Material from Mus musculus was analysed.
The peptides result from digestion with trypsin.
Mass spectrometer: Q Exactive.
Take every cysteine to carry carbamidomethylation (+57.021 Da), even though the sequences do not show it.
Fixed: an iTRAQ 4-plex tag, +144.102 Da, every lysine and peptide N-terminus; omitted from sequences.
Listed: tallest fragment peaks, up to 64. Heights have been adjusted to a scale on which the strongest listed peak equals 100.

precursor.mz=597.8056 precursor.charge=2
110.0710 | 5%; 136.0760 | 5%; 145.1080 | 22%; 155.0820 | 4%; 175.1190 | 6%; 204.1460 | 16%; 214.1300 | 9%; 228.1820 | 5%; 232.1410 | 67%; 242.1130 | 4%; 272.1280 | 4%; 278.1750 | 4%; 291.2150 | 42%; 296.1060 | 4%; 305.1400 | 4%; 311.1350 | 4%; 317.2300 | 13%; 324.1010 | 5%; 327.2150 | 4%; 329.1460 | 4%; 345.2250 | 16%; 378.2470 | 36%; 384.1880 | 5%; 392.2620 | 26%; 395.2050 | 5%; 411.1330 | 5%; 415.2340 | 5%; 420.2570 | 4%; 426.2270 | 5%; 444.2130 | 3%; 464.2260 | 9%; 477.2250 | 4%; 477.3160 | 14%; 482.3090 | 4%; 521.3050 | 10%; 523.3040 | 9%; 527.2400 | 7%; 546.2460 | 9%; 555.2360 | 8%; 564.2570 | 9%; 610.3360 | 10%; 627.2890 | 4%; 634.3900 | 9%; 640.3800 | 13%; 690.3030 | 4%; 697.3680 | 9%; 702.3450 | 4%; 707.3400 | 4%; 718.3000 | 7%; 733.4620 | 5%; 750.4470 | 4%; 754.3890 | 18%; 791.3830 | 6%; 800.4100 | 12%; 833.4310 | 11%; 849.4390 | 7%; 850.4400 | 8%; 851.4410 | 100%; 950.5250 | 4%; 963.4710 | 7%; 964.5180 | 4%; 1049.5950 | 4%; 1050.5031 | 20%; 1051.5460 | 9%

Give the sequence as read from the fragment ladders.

Neutral precursor mass: 1193.597 Da, from m/z 597.8056 at charge 2+.

Reading the y ions from the C-terminus, with water plus a proton (19.018) as the start:
y1 291.2150: +272.1972 = K(+144.10)
y2 378.2470: +87.0320 = S
y3 477.3160: +99.0690 = V
y4 640.3800: +163.0640 = Y
y5 800.4100: +160.0300 = C(+57.02)
y6 963.4710: +163.0610 = Y
From: last y ion; to: whole peptide (MH+); difference: 231.13 = S with the terminal +144.10

Reading the b ions from the N-terminus, with a proton (1.007) as the start:
b1 232.1410: +231.1337 = S with the terminal +144.10
b2 395.2050: +163.0640 = Y
b3 555.2360: +160.0310 = C(+57.02)
b4 718.3000: +163.0640 = Y
Difference between MH+ less water and the last b ion: 458.29 = a gap (could be K(+144.10) + W, in either order)

The sequence assigned to this spectrum is SYCYVSK, and its computed mass is 1193.599 Da.

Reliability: 0.99
Peaks accounted for:
| m/z | ion |
|---|---|
| 291.2150 | y1 |
| 378.2470 | y2 |
| 477.3160 | y3 |
| 640.3800 | y4 |
| 800.4100 | y5 |
| 963.4710 | y6 |
| 232.1410 | b1 |
| 395.2050 | b2 |
| 555.2360 | b3 |
| 718.3000 | b4 |
| 204.1460 | a1 |
| 527.2400 | a3 |
| 690.3030 | a4 |
| 136.0760 | imm Y |
| 145.1080 | whole tag |